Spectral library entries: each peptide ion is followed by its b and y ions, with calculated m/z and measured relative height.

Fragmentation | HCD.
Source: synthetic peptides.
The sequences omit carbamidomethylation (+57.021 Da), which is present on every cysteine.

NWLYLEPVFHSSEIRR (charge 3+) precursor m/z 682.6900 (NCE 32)
175.119=126 y1
301.130=312 b2
414.214=268 b3
442.738=26 y7++
444.304=32 y3
516.273=33 y8++
565.807=6 y9++
577.277=15 b4
614.333=566 y10++
660.379=16 y5
678.855=215 y11++
735.397=434 y12++
747.411=27 y6
816.928=999 y13++
873.470=764 y14++
884.470=23 y7
966.510=17 y15++
1015.525=9 b8
1031.538=17 y8
1227.659=32 y10

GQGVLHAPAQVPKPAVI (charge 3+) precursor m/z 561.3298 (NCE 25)
132.102=373 y1
186.087=199 b2
231.170=46 y2
243.109=29 b3
312.708=215 y6++
342.177=20 b4
362.242=33 y7++
380.709=11 b8++
399.260=214 y4
416.227=61 b9++
455.261=12 b5
480.257=280 b10++
510.316=17 y10++
527.355=9 y5
529.791=162 b11++
545.835=15 y11++
578.317=20 b12++
592.320=44 b6
614.364=36 y12++
624.408=999 y6
663.357=128 b7
670.906=68 y13++
720.440=41 y14++
723.476=156 y7
726.410=188 b15++
748.951=608 y15++
760.410=9 b8
775.944=442 b16++
831.447=95 b9
851.535=18 y8
959.506=351 b10
1019.625=74 y10
1058.574=467 b11
1090.662=17 y11

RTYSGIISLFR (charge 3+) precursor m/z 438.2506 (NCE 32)
175.119=229 y1
322.187=188 y2
435.271=207 y3
508.251=31 b4
522.303=999 y4
565.273=813 b5
635.388=446 y5
678.357=580 b6
791.441=26 b7

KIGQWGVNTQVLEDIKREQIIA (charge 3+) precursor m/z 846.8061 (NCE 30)
203.139=495 y2
242.186=412 b2
299.208=139 b3
365.216=169 y6++
427.266=282 b4
429.264=51 y7++
442.243=124 b8++
444.282=66 y4
485.806=331 y8++
492.767=714 b9++
543.319=268 y9++
556.796=571 b10++
606.330=612 b11++
607.841=98 y10++
613.346=366 b5
662.872=172 b12++
664.383=255 y11++
670.367=182 b6
713.917=128 y12++
727.394=236 b13++
729.425=455 y6
769.436=678 b7
777.946=67 y13++
784.907=149 b14++
841.449=772 b15++
857.520=482 y7
883.478=572 b8
885.491=253 y15++
963.536=463 y17++
970.604=314 y8
983.547=128 b17++
984.526=336 b9
1048.068=454 b18++
1056.576=584 y18++
1085.631=514 y9
1112.098=425 b19++
1112.585=999 b10
1120.605=71 y19++
1149.116=787 y20++
1168.640=411 b20++
1205.658=363 y21++
1211.653=399 b11
1214.674=619 y10
1324.737=83 b12
1327.758=472 y11

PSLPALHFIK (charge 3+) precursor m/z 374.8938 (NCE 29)
147.113=386 y1
185.092=272 b2
260.197=122 y2
272.666=159 y4++
298.176=210 b3
329.208=32 y5++
358.708=261 b7++
364.726=38 y6++
395.229=79 b4
407.265=268 y3
413.253=999 y7++
432.242=49 b8++
466.266=143 b5
469.795=27 y8++
544.324=318 y4
579.350=103 b6
657.408=282 y5
716.409=40 b7
728.445=327 y6
825.498=541 y7

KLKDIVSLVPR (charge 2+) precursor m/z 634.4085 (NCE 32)
175.119=386 y1
242.186=181 b2
272.172=197 y2
370.281=87 b3
371.240=110 y3
484.324=52 y4
513.819=457 y9++
570.361=86 y10++
571.356=359 y5
598.392=76 b5
670.425=625 y6
783.509=562 y7
784.493=150 b7
898.536=999 y8
996.645=87 b9
1026.631=692 y9
1139.715=393 y10

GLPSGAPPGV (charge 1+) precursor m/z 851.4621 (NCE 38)
118.086=2 y1
171.113=2 b2
175.108=19 y2
268.166=8 b3
272.160=570 y3
369.213=999 y4
412.219=4 b5
440.250=4 y5
483.256=10 b6
580.309=3 b7
681.357=5 y8